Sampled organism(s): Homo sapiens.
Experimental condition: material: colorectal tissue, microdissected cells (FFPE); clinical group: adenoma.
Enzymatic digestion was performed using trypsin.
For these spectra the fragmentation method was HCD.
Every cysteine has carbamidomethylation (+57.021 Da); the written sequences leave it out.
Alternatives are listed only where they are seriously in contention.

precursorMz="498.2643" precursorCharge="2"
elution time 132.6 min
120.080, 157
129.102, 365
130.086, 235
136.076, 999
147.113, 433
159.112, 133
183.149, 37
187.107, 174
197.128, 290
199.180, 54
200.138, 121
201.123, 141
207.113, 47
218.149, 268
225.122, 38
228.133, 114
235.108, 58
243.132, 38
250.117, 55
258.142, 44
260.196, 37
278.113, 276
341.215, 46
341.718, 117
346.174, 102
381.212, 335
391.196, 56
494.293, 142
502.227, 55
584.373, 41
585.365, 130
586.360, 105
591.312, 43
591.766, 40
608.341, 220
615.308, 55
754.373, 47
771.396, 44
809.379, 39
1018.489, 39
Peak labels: 147.113: y1+ +K; 218.149: y2+ +A; 381.212: y3+ +Y; 494.293: y4+ +I; 608.341: y5+ +N; 771.396: y6+ +Y; 225.122: b2+ +[Gln->pyro-Glu]-QL; 502.227: b4+ +YN; 615.308: b5+ +I; 129.102: y1-H2O+; 130.086: y1-NH3+; 200.138: y2-H2O+; 201.123: y2-NH3+; 591.312: y5-NH3+; 754.373: y6-NH3+; 207.113: b2-H2O+; 197.128: a2+; 228.133: int NI; 235.108: int YA; 250.117: int YN-CO; 278.113: int YN; 391.196: int LYN; 136.076: imm Y
Likeliest peptide: [Gln->pyro-Glu]-QLYNIYAK (near certain)
PTMs: cyclisation to pyroglutamate on the N-terminus; Calculated monoisotopic mass: 994.5124 Da; Mass error: +1.7 ppm; Protein match: ATP-dependent Clp protease proteolytic subunit, mitochondrial (CLPP, Q16740); Protein positions: 204-211; Taxon: Homo sapiens; Measured neutral mass: 994.514 Da